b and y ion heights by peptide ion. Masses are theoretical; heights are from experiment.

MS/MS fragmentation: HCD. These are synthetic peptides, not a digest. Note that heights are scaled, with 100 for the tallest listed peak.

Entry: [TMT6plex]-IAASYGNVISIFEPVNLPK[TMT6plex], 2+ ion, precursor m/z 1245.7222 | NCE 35
ion 473.328: 100.00 [y2],
ion 896.577: 41.99 [y6],
ion 1005.557: 35.01 [b8],
ion 906.488: 33.01 [b7],
ion 376.276: 30.00 [y1],
ion 1118.641: 29.00 [b9],
ion 343.254: 28.00 [b1],
ion 1205.673: 23.00 [b10],
ion 414.291: 18.99 [b2],
ion 1594.868: 18.01 [b13],
ion 572.361: 16.00 [b4],
ion 700.456: 15.00 [y4],
ion 586.413: 14.00 [y3],
ion 1172.688: 14.00 [y8],
ion 1372.804: 14.00 [y10],
ion 485.328: 13.00 [b3],
ion 1465.825: 13.00 [b12],
ion 735.424: 12.00 [b5],
ion 792.445: 11.00 [b6],
ion 1318.757: 10.00 [b11],
ion 1485.888: 7.00 [y11],
ion 1025.619: 6.00 [y7],
ion 878.514: 4.00 [y14^2]

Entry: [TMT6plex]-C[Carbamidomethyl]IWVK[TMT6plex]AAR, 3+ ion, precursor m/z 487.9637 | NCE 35
ion 175.119: 100.00 [y1],
ion 573.349: 89.99 [b5^2],
ion 608.867: 68.02 [b6^2],
ion 644.386: 62.01 [b7^2],
ion 503.285: 60.99 [b2],
ion 390.201: 49.00 [b1],
ion 689.364: 40.99 [b3],
ion 536.845: 32.01 [y7^2],
ion 480.303: 25.00 [y6^2],
ion 788.433: 18.01 [b4],
ion 959.599: 15.00 [y6],
ion 317.193: 11.00 [y3],
ion 674.451: 9.00 [y4],
ion 773.519: 9.00 [y5],
ion 387.263: 8.00 [y5^2],
ion 1072.683: 8.00 [y7],
ion 246.156: 7.00 [y2],
ion 337.729: 4.00 [y4^2]

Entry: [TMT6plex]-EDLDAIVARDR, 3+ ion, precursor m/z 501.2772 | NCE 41
ion 702.351: 100.00 [b4],
ion 474.240: 52.00 [b2],
ion 175.119: 47.00 [y1],
ion 400.741: 43.99 [y7^2],
ion 773.388: 41.99 [b5],
ion 587.324: 18.01 [b3],
ion 514.796: 10.00 [y9^2],
ion 359.213: 9.00 [b1],
ion 290.146: 8.00 [y2],
ion 886.472: 8.00 [b6],
ion 308.680: 7.00 [y5^2],
ion 616.353: 7.00 [y5],
ion 365.222: 5.00 [y6^2],
ion 458.254: 5.00 [y8^2],
ion 572.309: 5.00 [y10^2],
ion 664.356: 5.00 [b10^2],
ion 517.284: 4.00 [y4],
ion 259.146: 3.00 [y4^2],
ion 606.843: 2.00 [b9^2],
ion 800.474: 2.00 [y7],
ion 729.437: 1.00 [y6],
ion 915.501: 1.00 [y8],
ion 985.540: 1.00 [b7]

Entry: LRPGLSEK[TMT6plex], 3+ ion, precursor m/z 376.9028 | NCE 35
ion 376.276: 100.00 [y1],
ion 253.163: 43.99 [y2^2],
ion 424.267: 28.00 [b4],
ion 505.318: 23.00 [y2],
ion 270.192: 17.00 [b2],
ion 592.350: 16.00 [y3],
ion 537.351: 13.00 [b5],
ion 624.383: 3.00 [b6],
ion 762.456: 2.00 [y5],
ion 269.179: 1.00 [b5^2],
ion 508.309: 1.00 [y7^2]

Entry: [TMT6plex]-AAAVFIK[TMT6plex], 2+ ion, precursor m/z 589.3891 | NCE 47
ion 443.282: 100.00 [b3],
ion 372.244: 68.99 [b2],
ion 542.350: 54.00 [b4],
ion 301.207: 52.00 [b1],
ion 376.276: 48.00 [y1],
ion 489.360: 20.00 [y2],
ion 689.418: 18.01 [b5],
ion 636.428: 17.00 [y3],
ion 735.497: 4.00 [y4],
ion 877.571: 3.00 [y6],
ion 802.502: 2.00 [b6],
ion 806.534: 2.00 [y5]

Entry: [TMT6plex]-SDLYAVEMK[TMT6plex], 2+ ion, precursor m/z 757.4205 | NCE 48
ion 432.229: 100.00 [b2],
ion 545.313: 28.00 [b3],
ion 708.377: 18.99 [b4],
ion 376.276: 13.00 [y1],
ion 317.202: 12.00 [b1],
ion 779.414: 12.00 [b5],
ion 507.316: 9.00 [y2],
ion 636.359: 4.00 [y3],
ion 735.427: 2.00 [y4],
ion 806.464: 2.00 [y5],
ion 878.482: 2.00 [b6]

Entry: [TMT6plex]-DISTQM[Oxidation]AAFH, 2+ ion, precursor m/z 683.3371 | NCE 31
ion 156.077: 100.00 [y1],
ion 303.145: 37.99 [y2],
ion 774.419: 16.00 [b5],
ion 1063.529: 13.00 [b8],
ion 374.182: 10.00 [y3],
ion 345.197: 8.00 [b1],
ion 458.281: 7.00 [b2],
ion 545.313: 7.00 [b3],
ion 646.361: 7.00 [b4],
ion 992.492: 7.00 [b7],
ion 1210.598: 7.00 [b9],
ion 921.455: 6.00 [b6],
ion 445.219: 5.00 [y4],
ion 592.255: 1.00 [y5]

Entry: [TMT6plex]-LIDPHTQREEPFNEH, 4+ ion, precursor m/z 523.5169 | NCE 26
ion 507.567: 100.00 [y12^3],
ion 571.365: 52.98 [b3],
ion 475.216: 8.00 [y11^3],
ion 156.077: 7.00 [y1],
ion 643.792: 7.00 [y10^2],
ion 712.321: 2.00 [y11^2],
ion 643.283: 1.00 [y5]

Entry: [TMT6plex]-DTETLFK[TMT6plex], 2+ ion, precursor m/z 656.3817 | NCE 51
ion 345.197: 100.00 [b1],
ion 575.287: 72.02 [b3],
ion 376.276: 35.01 [y1],
ion 446.245: 34.01 [b2],
ion 676.335: 29.00 [b4],
ion 523.344: 20.00 [y2],
ion 636.428: 5.00 [y3],
ion 789.419: 3.00 [b5],
ion 737.476: 2.00 [y4]

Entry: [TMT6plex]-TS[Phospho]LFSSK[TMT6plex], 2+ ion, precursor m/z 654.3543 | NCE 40
ion 550.340: 100.00 [y3],
ion 376.276: 85.99 [y1],
ion 331.218: 83.01 [b1],
ion 697.408: 77.00 [y4],
ion 463.308: 60.99 [y2],
ion 810.492: 49.00 [y5],
ion 498.216: 9.00 [b2],
ion 758.369: 9.00 [b4]

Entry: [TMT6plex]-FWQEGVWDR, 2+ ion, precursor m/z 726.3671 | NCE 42
ion 175.119: 100.00 [y1],
ion 377.239: 48.00 [b1],
ion 632.315: 29.00 [y5],
ion 877.441: 26.00 [b5],
ion 563.318: 20.00 [b2],
ion 691.377: 17.00 [b3],
ion 820.419: 13.00 [b4],
ion 1075.496: 10.00 [y8],
ion 476.225: 8.00 [y3],
ion 290.146: 7.00 [y2],
ion 976.509: 6.00 [b6],
ion 761.358: 5.00 [y6],
ion 889.416: 5.00 [y7],
ion 575.294: 3.00 [y4]

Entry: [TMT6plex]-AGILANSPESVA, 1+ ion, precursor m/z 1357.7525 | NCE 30
ion 856.509: 100.00 [b7],
ion 769.477: 89.99 [b6],
ion 584.397: 83.01 [b4],
ion 471.313: 72.02 [b3],
ion 655.434: 71.00 [b5],
ion 1169.636: 30.00 [b10],
ion 358.229: 23.00 [b2],
ion 1268.705: 22.00 [b11],
ion 1082.604: 21.00 [b9],
ion 502.251: 15.00 [y5],
ion 301.207: 13.00 [b1],
ion 589.283: 4.00 [y6],
ion 887.447: 1.00 [y9],
ion 1057.552: 1.00 [y11]

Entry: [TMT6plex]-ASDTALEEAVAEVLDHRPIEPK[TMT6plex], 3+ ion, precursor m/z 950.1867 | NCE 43
ion 473.328: 100.00 [y2],
ion 553.338: 98.00 [y7^2],
ion 503.266: 75.00 [b3],
ion 675.351: 62.01 [b5],
ion 812.508: 52.98 [y5],
ion 1105.668: 42.99 [y7],
ion 788.435: 37.01 [b6],
ion 917.478: 34.01 [b7],
ion 604.314: 33.01 [b4],
ion 301.207: 28.00 [b1],
ion 1046.520: 28.00 [b8],
ion 1117.557: 25.00 [b9],
ion 376.276: 23.00 [y1],
ion 1216.626: 13.00 [b10],
ion 602.371: 12.00 [y3],
ion 388.239: 11.00 [b2],
ion 1287.663: 7.00 [b11],
ion 1416.706: 7.00 [b12],
ion 484.808: 5.00 [y6^2],
ion 716.927: 5.00 [y10^2],
ion 1220.695: 5.00 [y8],
ion 1632.927: 5.00 [y12]